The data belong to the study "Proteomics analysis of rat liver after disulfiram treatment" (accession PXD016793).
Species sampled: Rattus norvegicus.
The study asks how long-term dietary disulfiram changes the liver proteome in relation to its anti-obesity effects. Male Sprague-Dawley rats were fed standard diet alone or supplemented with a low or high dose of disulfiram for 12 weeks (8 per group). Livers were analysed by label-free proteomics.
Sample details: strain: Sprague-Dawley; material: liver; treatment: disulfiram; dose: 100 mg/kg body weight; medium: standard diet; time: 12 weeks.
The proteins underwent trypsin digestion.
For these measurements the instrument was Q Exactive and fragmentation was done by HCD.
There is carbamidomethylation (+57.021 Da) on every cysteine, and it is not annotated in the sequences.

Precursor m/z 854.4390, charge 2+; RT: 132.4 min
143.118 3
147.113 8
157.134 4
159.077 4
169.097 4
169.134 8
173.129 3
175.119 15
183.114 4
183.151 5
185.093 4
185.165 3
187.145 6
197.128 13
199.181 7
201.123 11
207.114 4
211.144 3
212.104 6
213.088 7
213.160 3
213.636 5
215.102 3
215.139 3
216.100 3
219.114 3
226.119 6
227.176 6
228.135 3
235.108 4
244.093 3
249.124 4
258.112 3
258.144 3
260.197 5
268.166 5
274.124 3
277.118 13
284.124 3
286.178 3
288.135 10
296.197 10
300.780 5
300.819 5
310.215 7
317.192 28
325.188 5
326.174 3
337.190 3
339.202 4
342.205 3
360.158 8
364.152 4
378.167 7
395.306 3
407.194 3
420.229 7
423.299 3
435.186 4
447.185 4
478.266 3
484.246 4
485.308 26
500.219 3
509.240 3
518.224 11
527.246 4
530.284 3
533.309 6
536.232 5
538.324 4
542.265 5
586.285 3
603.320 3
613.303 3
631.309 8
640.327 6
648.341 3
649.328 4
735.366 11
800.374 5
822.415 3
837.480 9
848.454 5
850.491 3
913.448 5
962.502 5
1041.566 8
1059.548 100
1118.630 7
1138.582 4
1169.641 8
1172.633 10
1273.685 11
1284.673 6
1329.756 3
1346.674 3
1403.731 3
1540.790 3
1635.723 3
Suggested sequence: ASFETLPNISDLCLK, probability 0.99
PTMs: only the fixed ones
Elemental formula: C75H122N18O25S
Monoisotopic mass: 1706.8549 Da
Bond coverage: 12 of 14
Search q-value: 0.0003
Order taken from the database: A1-S2, F3-E4
Matched peaks:
y1	147.113
y2	260.197
y3	420.229
y4	533.309
y5	648.341
y6	735.366
y7	848.454
y8	962.502
y9	1059.548
y9++	530.284
y10	1172.633
y11	1273.685
b2	159.077
b4	435.186
b5	536.232
b6	649.328
b3-H2O	288.135
b5-H2O	518.224
b6-H2O	631.309
a4	407.194
internal LPN	325.188
internal FET-H2O	360.158
internal SFE	364.152
internal FET	378.167
internal PNISD	527.246
internal PNISDL	640.327